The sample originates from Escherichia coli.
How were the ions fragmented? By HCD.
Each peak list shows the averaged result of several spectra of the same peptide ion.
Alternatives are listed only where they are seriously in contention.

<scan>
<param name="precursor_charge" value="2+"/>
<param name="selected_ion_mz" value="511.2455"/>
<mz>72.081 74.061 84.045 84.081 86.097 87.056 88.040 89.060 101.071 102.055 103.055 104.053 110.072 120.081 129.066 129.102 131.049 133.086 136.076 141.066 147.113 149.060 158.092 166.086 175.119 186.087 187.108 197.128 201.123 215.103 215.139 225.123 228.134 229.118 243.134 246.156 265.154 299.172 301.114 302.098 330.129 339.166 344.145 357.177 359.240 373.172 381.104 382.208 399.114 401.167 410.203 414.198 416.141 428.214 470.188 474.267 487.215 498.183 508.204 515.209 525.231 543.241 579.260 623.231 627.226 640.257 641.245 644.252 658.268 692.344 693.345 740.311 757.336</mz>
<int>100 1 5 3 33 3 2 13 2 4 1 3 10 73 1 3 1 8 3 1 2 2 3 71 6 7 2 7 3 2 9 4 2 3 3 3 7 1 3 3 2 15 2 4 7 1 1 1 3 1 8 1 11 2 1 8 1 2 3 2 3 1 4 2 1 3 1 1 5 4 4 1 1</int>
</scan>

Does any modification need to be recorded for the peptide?
None to report.

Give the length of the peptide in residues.
It contains 9 residues.

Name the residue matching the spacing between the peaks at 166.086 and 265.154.
Measured gap 99.068 versus residue mass 99.068: a match to valine (V).

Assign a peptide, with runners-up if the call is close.
ELNADDVVF [0.99]

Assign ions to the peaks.
72.08,imm. V
120.08,imm. F
166.09,y1
86.10,imm. L/I
339.17,b3-H2O
416.14,NADD internal
215.14,a2
410.20,b4-H2O
265.15,y2
186.09,NA internal
658.27,b6
84.05,imm. E-H2O
357.18,b3
225.12,b2-H2O
102.06,a1
302.10,ADD internal
158.09,NA-CO internal
525.23,b5-H2O
301.11,NAD internal
243.13,b2
640.26,b6-H2O
87.06,imm. N
428.21,b4
330.13,DDV internal
215.10,DV internal
228.13,LN internal
187.11,DV-CO internal
88.04,imm. D
757.34,b7
401.17,ADDV internal
543.24,b5
641.25,b6-NH3
740.31,b7-NH3
414.20,LNAD internal
299.17,LNA internal

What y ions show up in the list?
y1 and y2.

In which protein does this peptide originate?
Dipeptide-binding protein (dppA, P23847), residues 112 to 120.

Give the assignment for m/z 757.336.
Identity of m/z 757.336: b7 - the first 7 residues (ELNADDV), charge 1+.